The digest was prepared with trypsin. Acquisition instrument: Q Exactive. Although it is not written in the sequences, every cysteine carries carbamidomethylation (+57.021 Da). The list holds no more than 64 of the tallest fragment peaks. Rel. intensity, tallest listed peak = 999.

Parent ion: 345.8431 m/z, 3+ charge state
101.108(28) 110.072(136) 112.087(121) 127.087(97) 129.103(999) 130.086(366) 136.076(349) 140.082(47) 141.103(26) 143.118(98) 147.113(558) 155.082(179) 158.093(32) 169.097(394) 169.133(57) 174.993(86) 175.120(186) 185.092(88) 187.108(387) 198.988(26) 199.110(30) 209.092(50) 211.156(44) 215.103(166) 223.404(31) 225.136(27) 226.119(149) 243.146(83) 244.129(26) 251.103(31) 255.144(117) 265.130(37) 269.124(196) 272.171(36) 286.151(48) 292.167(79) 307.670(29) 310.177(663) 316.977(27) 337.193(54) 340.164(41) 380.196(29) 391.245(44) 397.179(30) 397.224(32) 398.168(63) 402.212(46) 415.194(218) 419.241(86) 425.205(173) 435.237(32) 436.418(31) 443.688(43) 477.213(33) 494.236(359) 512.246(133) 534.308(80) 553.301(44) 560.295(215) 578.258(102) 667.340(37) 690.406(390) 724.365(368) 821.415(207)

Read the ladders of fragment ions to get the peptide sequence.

The 3+ precursor at m/z 345.8431 corresponds to a neutral mass of 1034.507 Da.

y series, C-terminal residue first, counted from water plus a proton (19.018):
y1 147.113: +128.095 = K
y2 310.177: +163.064 = Y
y3 425.205: +115.028 = D
y4 553.301: +128.096 = K
y5 667.340: +114.039 = N
y6 724.365: +57.025 = G
y7 821.415: +97.050 = P
From the last y ion to the whole peptide (MH+): 214.10 = a mass that would fit D + V

Together the steps give [gap 214.10]PGNKDYK, with each open stretch written as its mass.

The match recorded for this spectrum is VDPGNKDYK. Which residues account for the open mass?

214.10 Da is VD, whose residues add up to 214.095.
Its calculated mass is 1034.503 Da, and the precursor gives 1034.507.

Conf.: near certain, 99%
Peak labels: 101.108 = immonium K; 129.103 = y1-H2O; 130.086 = y1-NH3; 136.076 = immonium Y; 147.113 = y1; 187.108 = a2; 215.103 = b2; 269.124 = int. PGN; 292.167 = y2-H2O; 310.177 = y2; 340.164 = prec-NH3 3+; 415.194 = int. GNKD; 425.205 = y3; 512.246 = int. PGNKD; 553.301 = y4; 667.340 = y5; 724.365 = y6; 821.415 = y7